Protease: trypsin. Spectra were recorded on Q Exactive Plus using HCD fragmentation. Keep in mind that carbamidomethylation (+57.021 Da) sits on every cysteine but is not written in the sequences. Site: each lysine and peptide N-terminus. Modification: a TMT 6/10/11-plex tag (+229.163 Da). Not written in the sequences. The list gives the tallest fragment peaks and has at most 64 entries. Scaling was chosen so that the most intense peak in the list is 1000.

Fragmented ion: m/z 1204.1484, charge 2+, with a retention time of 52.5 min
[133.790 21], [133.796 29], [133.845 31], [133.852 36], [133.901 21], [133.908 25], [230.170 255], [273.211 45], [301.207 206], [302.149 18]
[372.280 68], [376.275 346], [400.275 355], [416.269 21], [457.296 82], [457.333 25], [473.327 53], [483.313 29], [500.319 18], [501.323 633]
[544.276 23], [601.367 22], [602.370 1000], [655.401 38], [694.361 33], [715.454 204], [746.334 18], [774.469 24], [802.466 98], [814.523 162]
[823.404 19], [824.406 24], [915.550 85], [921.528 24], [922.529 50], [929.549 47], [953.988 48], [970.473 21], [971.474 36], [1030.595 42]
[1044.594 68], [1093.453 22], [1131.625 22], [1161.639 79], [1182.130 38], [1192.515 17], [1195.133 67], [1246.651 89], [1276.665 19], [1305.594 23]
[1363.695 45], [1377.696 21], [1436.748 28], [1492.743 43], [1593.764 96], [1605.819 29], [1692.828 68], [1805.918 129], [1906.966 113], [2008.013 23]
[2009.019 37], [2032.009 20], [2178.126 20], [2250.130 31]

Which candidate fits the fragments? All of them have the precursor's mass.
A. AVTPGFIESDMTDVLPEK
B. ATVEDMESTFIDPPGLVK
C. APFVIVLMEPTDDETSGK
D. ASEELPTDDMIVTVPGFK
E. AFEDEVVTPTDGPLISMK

Candidate A.

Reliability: 99%
Explained peaks: cleaved tag 230.17 | a_1 273.21 | b_1 301.21 | int(PGF) 302.15 | a_2 372.28 | y_1 376.28 | b_2 400.28 | a_3 473.33 | b_3-H2O 483.31 | b_3 501.32 | int(PGFIE) 544.28 | y_3 602.37 | b_5 655.40 | y_4 715.45 | a_6 774.47 | b_6 802.47 | y_5 814.52 | b_7 915.55 | y_6 929.55 | y_15(2+) 953.99 | y_7 1030.60 | b_8 1044.59 | b_9 1131.63 | y_8 1161.64 | prec-H2O(2+) 1195.13 | b_10 1246.65 | y_9 1276.67 | y_10 1363.70 | b_11 1377.70 | y_11 1492.74 | b_13 1593.76 | y_12 1605.82 | b_14 1692.83 | b_15 1805.92 | y_15 1906.97 | y_16 2008.01 | y_16 iso1 2009.02 | b_17 2032.01